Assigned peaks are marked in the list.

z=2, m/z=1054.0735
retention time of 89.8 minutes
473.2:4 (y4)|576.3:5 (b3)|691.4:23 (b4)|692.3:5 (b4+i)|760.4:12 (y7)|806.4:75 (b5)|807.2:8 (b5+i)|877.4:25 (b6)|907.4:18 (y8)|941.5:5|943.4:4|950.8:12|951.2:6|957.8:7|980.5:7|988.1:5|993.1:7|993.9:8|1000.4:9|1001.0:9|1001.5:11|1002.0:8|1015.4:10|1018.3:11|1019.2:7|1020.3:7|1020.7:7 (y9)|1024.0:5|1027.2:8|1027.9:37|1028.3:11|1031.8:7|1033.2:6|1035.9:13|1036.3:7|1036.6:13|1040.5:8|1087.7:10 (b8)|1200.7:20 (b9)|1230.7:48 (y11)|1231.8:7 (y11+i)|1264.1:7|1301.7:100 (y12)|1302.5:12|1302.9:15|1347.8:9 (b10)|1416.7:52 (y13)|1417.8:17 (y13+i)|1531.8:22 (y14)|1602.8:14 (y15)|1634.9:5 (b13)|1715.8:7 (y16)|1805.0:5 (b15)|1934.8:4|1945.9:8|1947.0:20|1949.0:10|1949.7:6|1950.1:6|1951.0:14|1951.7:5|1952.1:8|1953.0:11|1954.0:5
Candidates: {"[+304.2071]-SLADDAPLLFTGEAVQR": 0.99}
Modified residues: a TMTpro tag on the N-terminus | Chemical formula: C87[13C]7H152N22[15N]2O30 | Monoisotopic mass: 2106.1282 Da | Explained intensity: 57% | Backbone bonds with an ion: 11 of 16 | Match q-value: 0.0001 | Precursor neutral mass: 2106.132 Da | Order not fixed by the main ion series: P7-L8, T11-E13, A14-V15, Q16-R17

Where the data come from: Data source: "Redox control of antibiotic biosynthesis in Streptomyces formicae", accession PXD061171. In terms of species, the sample is from Streptomyces formicae. The sample: material: whole-cell biomass; medium: SFM agar; time: 5 days growth. Protein cleavage by trypsin. Acquisition details: instrument Orbitrap Eclipse, fragmentation CID. MS2 resolution: low (0.5 m/z tolerance).